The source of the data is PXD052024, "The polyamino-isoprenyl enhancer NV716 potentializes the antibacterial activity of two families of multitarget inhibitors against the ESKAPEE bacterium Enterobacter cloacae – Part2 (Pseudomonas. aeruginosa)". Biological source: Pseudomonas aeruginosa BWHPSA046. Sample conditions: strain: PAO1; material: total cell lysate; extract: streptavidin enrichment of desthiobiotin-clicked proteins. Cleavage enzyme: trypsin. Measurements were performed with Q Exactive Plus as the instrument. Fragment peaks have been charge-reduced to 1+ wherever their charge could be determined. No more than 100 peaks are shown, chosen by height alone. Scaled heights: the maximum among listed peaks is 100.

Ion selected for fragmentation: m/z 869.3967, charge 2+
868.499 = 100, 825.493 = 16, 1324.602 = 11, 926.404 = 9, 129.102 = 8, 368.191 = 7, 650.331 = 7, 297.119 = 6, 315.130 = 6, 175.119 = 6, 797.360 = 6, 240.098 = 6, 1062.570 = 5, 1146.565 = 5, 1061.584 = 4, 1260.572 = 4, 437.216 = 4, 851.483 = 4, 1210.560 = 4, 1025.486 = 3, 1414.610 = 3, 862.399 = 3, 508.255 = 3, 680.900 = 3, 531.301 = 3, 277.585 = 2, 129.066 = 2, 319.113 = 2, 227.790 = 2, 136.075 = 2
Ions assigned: 175.119 y1 | 437.216 y3 | 508.255 y4 | 650.331 y6 | 797.360 y7 | 926.404 y8 | 1025.486 y9 | 1210.560 y11 | 1324.602 y12 | 315.130 b3 | 1146.565 y11-64 | 240.098 b2-18 | 297.119 b3-18
Putative peptide: EQGVNGQVEM(+15.99)AAAFDR - very high
Modified residues: oxidation on M10
Monoisotopic mass: 1736.7788 Da
Error: +0.0 ppm
Intensity explained: 31%
Bond coverage: 10 of 15